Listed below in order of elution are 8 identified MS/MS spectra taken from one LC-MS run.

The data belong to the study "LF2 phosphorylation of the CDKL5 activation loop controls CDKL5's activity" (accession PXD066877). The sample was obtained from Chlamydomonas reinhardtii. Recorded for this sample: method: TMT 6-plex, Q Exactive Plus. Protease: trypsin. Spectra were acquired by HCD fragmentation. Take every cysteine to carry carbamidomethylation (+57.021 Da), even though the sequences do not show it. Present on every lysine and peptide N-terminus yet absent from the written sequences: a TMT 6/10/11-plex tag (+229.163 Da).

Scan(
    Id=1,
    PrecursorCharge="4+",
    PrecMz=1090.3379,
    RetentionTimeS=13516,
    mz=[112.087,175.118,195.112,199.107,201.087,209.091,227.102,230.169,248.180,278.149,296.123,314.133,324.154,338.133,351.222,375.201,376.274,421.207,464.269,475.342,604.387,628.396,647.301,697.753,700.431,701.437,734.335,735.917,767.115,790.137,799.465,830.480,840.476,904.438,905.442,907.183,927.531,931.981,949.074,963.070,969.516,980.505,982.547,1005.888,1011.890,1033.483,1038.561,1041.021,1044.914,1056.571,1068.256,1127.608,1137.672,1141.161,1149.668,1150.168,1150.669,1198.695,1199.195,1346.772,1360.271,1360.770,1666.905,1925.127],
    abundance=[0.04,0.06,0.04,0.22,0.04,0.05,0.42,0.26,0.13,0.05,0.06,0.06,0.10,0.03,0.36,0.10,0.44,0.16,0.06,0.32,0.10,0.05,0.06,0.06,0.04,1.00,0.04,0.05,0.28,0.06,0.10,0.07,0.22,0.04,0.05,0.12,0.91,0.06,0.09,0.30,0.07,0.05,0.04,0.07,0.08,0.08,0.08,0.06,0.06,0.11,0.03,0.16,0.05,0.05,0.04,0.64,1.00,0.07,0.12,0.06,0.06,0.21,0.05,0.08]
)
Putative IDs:
* LREPDEGSKPKPPPT[Phospho]PPPEPESVAEPEPEVK as its M+2 isotope (near certain, 99%)
PTMs: phosphorylation on T15 | Molecular formula: C181[13C]16H316N41[15N]4O62P | Theoretical neutral mass: 4355.3113 Da | Organism: Chlamydomonas reinhardtii | Observed mass: 4357.322 Da (M+2 peak)
Assignments: 112.087 immonium R-NH3, 195.112 int PP, 199.107 int EP-CO, 201.087 int AE, 209.091 int EP-H2O, 227.102 int EP, 230.169 whole tag, 296.123 int PES-H2O, 314.133 int PES, 324.154 int PPE, 351.222 y4++, 376.274 y1, 421.207 int PPPE, 464.269 y6++, 475.342 y2, 604.387 y3, 628.396 b3, 647.301 int PPPEPE, 701.437 y4, 735.917 b9++, 830.480 y5, 840.476 b5, 927.531 y6, 931.981 y15++, 963.070 b11++, 969.516 b6, 980.505 y16++, 1038.561 y7-H2O, 1056.571 y7, 1127.608 y8, 1150.168 b15-H3PO4++, 1150.669 b15-H3PO4++ M+1, 1198.695 b16-H3PO4++, 1199.195 b16-H3PO4++ M+1, 1360.271 b19-H3PO4++, 1360.770 b19-H3PO4++ M+1, 1925.127 b11

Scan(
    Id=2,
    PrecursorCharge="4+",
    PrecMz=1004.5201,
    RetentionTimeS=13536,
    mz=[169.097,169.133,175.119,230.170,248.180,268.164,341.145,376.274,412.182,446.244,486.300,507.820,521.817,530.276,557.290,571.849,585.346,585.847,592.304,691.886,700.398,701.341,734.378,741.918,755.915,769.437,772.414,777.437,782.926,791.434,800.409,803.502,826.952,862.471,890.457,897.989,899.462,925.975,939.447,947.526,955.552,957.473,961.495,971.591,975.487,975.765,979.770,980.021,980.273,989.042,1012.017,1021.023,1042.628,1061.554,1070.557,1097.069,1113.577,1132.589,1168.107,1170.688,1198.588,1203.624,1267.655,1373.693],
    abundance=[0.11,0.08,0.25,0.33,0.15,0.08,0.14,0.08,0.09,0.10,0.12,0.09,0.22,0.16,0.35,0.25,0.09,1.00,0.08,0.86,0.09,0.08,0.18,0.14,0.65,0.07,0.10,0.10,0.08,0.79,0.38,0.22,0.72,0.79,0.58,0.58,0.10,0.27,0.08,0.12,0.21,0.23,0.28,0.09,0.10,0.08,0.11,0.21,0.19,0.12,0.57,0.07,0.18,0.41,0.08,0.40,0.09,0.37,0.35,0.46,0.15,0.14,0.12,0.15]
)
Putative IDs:
* SEKPAAQPDQAAAAVTAAPVAAAAADRPGS[Phospho]AASTASAR as its M+1 isotope (very likely, 95%)
PTMs: phosphorylation on S30 | Molecular formula: C160[13C]8H280N49[15N]2O60P | Theoretical neutral mass: 4013.0373 Da | Organism: Chlamydomonas reinhardtii | Observed mass: 4014.051 Da (M+1 peak)
Assignments: 169.097 int PA, 175.119 y1, 230.170 whole tag, 268.164 int APV, 341.145 int QPD, 412.182 int AQPD, 446.244 b2, 486.300 b5++, 521.817 b6++, 557.290 y12-H3PO4++, 585.847 b7++, 592.304 y6, 691.886 b9++, 734.378 y8, 755.915 b10++, 782.926 b11-NH3++, 791.434 b11++, 803.502 b3, 826.952 b12++, 862.471 b13++, 890.457 y20-H3PO4++, 897.989 b14++, 925.975 y21-H3PO4++, 939.447 y20++, 947.526 b15++, 957.473 y11-H3PO4, 961.495 y22-H3PO4++, 971.591 b5, 979.770 precursor-H3PO4++++, 980.021 precursor-H3PO4++++ M+1, 980.273 precursor-H3PO4++++ M+2, 989.042 b16-H2O++, 1012.017 y23-H3PO4++, 1042.628 b6, 1061.554 y24-H3PO4++, 1097.069 y25-H3PO4++, 1113.577 y12-H3PO4, 1132.589 y26-H3PO4++, 1168.107 y27-H3PO4++, 1170.688 b7, 1203.624 y28-H3PO4++, 1267.655 y29-H3PO4++, 1373.693 y31-H3PO4++

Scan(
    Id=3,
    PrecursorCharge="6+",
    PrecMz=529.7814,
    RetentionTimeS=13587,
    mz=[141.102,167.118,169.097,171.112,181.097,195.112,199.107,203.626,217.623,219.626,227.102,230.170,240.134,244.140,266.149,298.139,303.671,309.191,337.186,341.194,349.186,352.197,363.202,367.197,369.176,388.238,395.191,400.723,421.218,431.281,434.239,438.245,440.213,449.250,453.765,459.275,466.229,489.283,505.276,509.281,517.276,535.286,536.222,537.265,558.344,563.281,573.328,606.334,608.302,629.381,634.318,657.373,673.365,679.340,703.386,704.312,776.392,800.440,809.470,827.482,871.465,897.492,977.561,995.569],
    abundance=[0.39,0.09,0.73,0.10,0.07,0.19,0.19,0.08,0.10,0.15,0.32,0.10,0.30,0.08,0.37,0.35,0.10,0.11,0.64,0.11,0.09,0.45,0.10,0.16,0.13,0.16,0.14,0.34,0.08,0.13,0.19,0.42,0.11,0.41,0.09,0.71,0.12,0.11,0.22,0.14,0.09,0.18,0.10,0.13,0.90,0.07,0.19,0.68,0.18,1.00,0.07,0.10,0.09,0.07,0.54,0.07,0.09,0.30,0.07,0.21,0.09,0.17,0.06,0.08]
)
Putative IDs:
* ASAVAPTPAPAPAPAPEAAAPAAPPPPAPPS[Phospho]R as its M+1 isotope (very likely, 90%)
PTMs: phosphorylation on S31 | Molecular formula: C138[13C]4H224N36[15N]O43P | Theoretical neutral mass: 3171.6321 Da | Organism: Chlamydomonas reinhardtii | Observed mass: 3172.645 Da (M+1 peak)
Assignments: 141.102 int AP-CO, 167.118 int PP-CO, 169.097 int AP, 171.112 int AV, 181.097 int PT-H2O, 195.112 int PP, 199.107 int PT, 219.626 y4-H3PO4++, 227.102 int PE, 230.170 whole tag, 240.134 int APA, 244.140 y2-H3PO4, 266.149 int PAP, 298.139 int APE, 303.671 y6-H3PO4++, 337.186 int PAPA, 341.194 y3-H3PO4, 352.197 y7-H3PO4++, 363.202 int APPP, 367.197 int APTP, 369.176 int APEA, 388.238 b2, 395.191 int PAPE, 400.723 y8-H3PO4++, 431.281 a3, 434.239 int PAPAP, 438.245 y4-H3PO4, 440.213 int PEAAA, 449.250 y9-H3PO4++, 459.275 b3, 466.229 int PAPEA, 505.276 int PAPAPA, 509.281 y5-H3PO4, 535.286 int PTPAPA, 536.222 y4, 537.265 int PAPEAA, 558.344 b4, 563.281 int PAPAPE, 606.334 y6-H3PO4, 629.381 b5, 703.386 y7-H3PO4, 704.312 y6, 800.440 y8-H3PO4, 809.470 b7-H2O, 827.482 b7, 897.492 y9-H3PO4, 977.561 b9-H2O, 995.569 b9

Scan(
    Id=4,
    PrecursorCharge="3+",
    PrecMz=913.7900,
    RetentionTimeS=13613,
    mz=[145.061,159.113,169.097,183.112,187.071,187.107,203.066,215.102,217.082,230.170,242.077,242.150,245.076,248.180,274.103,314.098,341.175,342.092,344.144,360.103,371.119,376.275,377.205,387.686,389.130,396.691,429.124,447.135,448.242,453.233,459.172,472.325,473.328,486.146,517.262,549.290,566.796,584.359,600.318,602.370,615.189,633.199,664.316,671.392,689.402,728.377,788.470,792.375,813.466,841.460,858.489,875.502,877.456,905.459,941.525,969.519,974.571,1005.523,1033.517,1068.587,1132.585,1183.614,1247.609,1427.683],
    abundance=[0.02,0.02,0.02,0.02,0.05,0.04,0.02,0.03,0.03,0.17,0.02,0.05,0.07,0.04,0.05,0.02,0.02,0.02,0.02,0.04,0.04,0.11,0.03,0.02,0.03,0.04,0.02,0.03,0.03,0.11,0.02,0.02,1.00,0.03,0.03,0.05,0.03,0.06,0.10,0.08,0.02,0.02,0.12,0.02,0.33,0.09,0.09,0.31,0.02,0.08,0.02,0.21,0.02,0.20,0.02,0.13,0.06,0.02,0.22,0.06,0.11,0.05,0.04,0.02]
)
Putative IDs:
* M[Oxidation]ATDQLQVDEDSGEVSVSEPK as its M+1 isotope (near certain, 99%)
PTMs: oxidation on M1 | Molecular formula: C108[13C]8H190N26[15N]2O45S | Theoretical neutral mass: 2737.3370 Da | Observed mass: 2738.348 Da (M+1 peak)
Assignments: 145.061 int SG, 159.113 int VS-CO, 169.097 int VS-H2O, 187.071 int GE, 187.107 int VS, 203.066 int DS, 215.102 int VD, 217.082 int TD, 230.170 whole tag, 242.150 int QL, 245.076 int DE, 274.103 int SGE, 342.092 int DED-H2O, 344.144 int VDE, 360.103 int DED, 376.275 y1, 377.205 b1, 389.130 int EDSG, 447.135 int DEDS, 448.242 b2, 459.172 int VDED, 473.328 y2, 549.290 b3, 584.359 y3-H2O, 600.318 b4-CH4SO, 602.370 y3, 664.316 b4, 671.392 y4-H2O, 689.402 y4, 728.377 b5-CH4SO, 788.470 y5, 792.375 b5, 841.460 b6-CH4SO, 875.502 y6, 905.459 b6, 969.519 b7-CH4SO, 974.571 y7, 1005.523 a7, 1033.517 b7, 1068.587 b8-CH4SO, 1132.585 b8, 1183.614 b9-CH4SO, 1247.609 b9, 1427.683 b11-CH4SO

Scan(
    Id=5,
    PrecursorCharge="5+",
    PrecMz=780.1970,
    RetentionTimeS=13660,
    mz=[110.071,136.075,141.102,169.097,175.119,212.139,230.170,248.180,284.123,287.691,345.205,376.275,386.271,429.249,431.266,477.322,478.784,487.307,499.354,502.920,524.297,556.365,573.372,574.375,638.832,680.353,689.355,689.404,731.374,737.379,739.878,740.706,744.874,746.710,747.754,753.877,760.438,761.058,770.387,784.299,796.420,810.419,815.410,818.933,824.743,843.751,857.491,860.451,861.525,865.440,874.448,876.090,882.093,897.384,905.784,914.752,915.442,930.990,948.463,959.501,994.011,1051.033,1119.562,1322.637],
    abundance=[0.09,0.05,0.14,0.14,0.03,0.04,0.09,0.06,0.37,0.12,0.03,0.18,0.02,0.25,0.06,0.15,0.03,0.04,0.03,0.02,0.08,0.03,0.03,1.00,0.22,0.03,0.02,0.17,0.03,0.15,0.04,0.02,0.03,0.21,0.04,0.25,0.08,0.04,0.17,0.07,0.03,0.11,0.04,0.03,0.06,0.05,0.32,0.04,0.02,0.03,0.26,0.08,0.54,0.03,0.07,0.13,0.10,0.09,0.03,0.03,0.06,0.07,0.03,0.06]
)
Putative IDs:
* RLPGAHGEGGDTELQLGS[Phospho]GGHAYGDVVVPADPTK as its M+1 isotope (near certain, 99%)
PTMs: phosphorylation on S18 | Molecular formula: C160[13C]8H266N45[15N]2O57P | Theoretical neutral mass: 3894.9307 Da | Organism: Chlamydomonas reinhardtii | Observed mass: 3895.949 Da (M+1 peak)
Assignments: 110.071 immonium H, 136.075 immonium Y, 141.102 int PA-CO, 169.097 int PA, 230.170 whole tag, 284.123 int PAD, 287.691 y3++, 345.205 y4++, 376.275 y1, 386.271 b1, 429.249 y6++, 431.266 b6++, 477.322 y2, 478.784 y7++, 499.354 b2, 502.920 b13+++, 524.297 b8++, 556.365 y3-H2O, 574.375 y3, 638.832 b11++, 680.353 b12-H2O++, 689.355 b12++, 689.404 y4, 744.874 b13-H2O++, 753.877 b13++, 760.438 y5, 810.419 b14++, 857.491 y6, 861.525 b6, 865.440 b15-H2O++, 874.448 b15++, 914.752 b25+++, 930.990 b16++, 959.501 b17++, 994.011 b18-H3PO4++, 1051.033 b20-H3PO4++, 1119.562 b21-H3PO4++, 1322.637 b25-H3PO4++

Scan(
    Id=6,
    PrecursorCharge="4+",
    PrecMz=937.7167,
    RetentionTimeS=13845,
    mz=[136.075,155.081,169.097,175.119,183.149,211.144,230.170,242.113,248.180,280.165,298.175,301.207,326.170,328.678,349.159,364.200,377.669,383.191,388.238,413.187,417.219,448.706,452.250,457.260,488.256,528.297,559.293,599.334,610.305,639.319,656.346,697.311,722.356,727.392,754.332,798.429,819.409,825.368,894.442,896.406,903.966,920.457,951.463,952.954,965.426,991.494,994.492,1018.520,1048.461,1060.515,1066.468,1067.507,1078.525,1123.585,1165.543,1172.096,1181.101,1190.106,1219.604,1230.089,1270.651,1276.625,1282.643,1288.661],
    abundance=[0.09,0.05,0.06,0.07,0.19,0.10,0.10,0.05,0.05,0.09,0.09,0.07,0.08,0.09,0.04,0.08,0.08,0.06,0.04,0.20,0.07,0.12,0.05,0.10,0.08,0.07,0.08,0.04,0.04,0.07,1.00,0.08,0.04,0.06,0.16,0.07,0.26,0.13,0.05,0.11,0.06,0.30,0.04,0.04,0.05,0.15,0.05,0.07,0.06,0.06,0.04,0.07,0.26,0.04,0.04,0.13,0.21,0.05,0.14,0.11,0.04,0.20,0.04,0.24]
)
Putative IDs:
* ASS[Phospho]AAGAASTVGPGAARPDTAGPLDPLSATYPAAGAGGR as its M+1 isotope (very likely, 95%)
PTMs: phosphorylation on S3 | Molecular formula: C153[13C]4H254N46[15N]O57P | Theoretical neutral mass: 3745.8264 Da | Organism: Chlamydomonas reinhardtii | Observed mass: 3746.838 Da (M+1 peak)
Assignments: 136.075 immonium Y, 155.081 int GP, 169.097 int PA, 175.119 y1, 183.149 int PL-CO, 211.144 int PL, 230.170 whole tag, 280.165 int PLS-H2O, 298.175 int PLS, 301.207 b1, 326.170 int PLD, 328.678 y8++, 383.191 int GPLD, 388.238 b2, 417.219 y5, 457.260 b3-H3PO4, 488.256 y6, 528.297 b4-H3PO4, 559.293 y7, 599.334 b5-H3PO4, 639.319 y8-NH3, 656.346 y8, 697.311 b5, 727.392 b7-H3PO4, 754.332 b6, 798.429 b8-H3PO4, 819.409 y9, 825.368 b7, 896.406 b8, 903.966 b19-H3PO4++, 920.457 y10, 952.954 b19++, 965.426 b9-H2O, 991.494 y11, 1018.520 b22-H3PO4++, 1060.515 y12-H2O, 1066.468 b10-H2O, 1067.507 b22++, 1078.525 y12, 1123.585 b24-H3PO4++, 1165.543 b11-H2O, 1181.101 b25-H3PO4++, 1230.089 b25++, 1270.651 y14-H2O, 1282.643 y28++, 1288.661 y14

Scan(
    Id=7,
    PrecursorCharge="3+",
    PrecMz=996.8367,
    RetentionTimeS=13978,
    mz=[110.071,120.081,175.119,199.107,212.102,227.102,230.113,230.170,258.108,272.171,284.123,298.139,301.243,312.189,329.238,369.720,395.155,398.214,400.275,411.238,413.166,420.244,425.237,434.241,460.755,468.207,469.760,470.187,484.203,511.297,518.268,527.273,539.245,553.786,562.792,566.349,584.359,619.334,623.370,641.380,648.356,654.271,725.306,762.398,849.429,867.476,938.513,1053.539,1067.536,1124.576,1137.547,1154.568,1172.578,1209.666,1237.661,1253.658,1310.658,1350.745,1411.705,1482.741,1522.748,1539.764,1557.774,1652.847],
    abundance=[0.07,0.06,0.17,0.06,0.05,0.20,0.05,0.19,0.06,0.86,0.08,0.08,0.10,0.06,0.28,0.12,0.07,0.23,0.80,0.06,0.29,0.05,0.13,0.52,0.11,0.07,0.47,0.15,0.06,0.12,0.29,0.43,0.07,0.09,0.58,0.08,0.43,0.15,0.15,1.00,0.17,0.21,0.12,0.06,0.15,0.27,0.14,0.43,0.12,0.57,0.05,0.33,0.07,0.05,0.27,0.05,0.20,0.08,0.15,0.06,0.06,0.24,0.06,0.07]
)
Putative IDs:
* VAPSGPEADALLGATGVSAFSNHLGS[Phospho]PR as its M+1 isotope (near certain, 99%)
PTMs: phosphorylation on S26 | Molecular formula: C124[13C]4H205N35[15N]O44P | Theoretical neutral mass: 2986.4753 Da | Organism: Chlamydomonas reinhardtii | Observed mass: 2987.488 Da (M+1 peak)
Assignments: 110.071 immonium H, 120.081 immonium F, 175.119 y1, 199.107 int PE-CO, 212.102 int GAT-H2O, 227.102 int PE, 230.113 int GAT, 230.170 whole tag, 258.108 int ADA, 272.171 y2, 284.123 int GPE, 298.139 int PEA, 301.243 a1, 329.238 b1, 398.214 y4-H3PO4, 400.275 b2, 413.166 int PEAD, 468.207 int PSGPE, 484.203 int PEADA, 511.297 y5-H3PO4, 539.245 int PSGPEA, 566.349 b4-H2O, 584.359 b4, 623.370 b5-H2O, 641.380 b5, 648.356 y6-H3PO4, 762.398 y7-H3PO4, 849.429 y8-H3PO4, 867.476 b7, 938.513 b8, 1053.539 b9, 1067.536 y10-H3PO4, 1124.576 b10, 1154.568 y11-H3PO4, 1209.666 a11, 1237.661 b11, 1310.658 y13-H3PO4, 1350.745 b12, 1411.705 y14-H3PO4, 1482.741 y15-H3PO4, 1539.764 y16-H3PO4, 1652.847 y17-H3PO4

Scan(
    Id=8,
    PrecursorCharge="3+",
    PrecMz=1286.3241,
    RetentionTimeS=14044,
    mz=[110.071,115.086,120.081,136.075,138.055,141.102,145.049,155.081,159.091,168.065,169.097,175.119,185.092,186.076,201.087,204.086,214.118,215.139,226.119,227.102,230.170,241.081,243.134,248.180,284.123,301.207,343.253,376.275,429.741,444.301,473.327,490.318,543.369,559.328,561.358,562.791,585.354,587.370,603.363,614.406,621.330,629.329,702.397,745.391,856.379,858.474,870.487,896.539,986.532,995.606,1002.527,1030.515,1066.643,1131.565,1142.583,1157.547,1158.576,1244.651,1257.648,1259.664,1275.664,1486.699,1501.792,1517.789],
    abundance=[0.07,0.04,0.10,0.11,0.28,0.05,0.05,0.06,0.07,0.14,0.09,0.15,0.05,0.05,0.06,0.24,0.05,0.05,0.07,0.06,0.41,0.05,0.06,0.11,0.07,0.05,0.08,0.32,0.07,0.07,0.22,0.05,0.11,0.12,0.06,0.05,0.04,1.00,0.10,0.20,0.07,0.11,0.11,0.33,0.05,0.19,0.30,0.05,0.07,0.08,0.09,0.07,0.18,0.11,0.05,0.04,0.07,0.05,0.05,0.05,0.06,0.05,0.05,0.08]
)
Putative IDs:
* ITDADIQSSVLEIM[Oxidation]GQNVSTTYITCPADPNK as its M+1 isotope (very likely, 95%)
PTMs: oxidation on M14 | Molecular formula: C159[13C]8H273N39[15N]2O58S2 | Theoretical neutral mass: 3854.9324 Da | Organism: Chlamydomonas reinhardtii | Observed mass: 3855.950 Da (M+1 peak)
Assignments: 136.075 immonium Y, 141.102 int PA-CO, 169.097 int PA, 214.118 int NV, 215.139 int IT, 230.170 whole tag, 243.134 int LE, 284.123 int PAD, 343.253 b1, 376.275 y1, 444.301 b2, 490.318 y2, 559.328 b3, 587.370 y3, 702.397 y4, 745.391 b5, 858.474 b6, 870.487 y6, 986.532 b7, 1030.515 y7, 1131.565 y8, 1142.583 b9-H2O, 1244.651 y9, 1259.664 b10, 1501.792 b12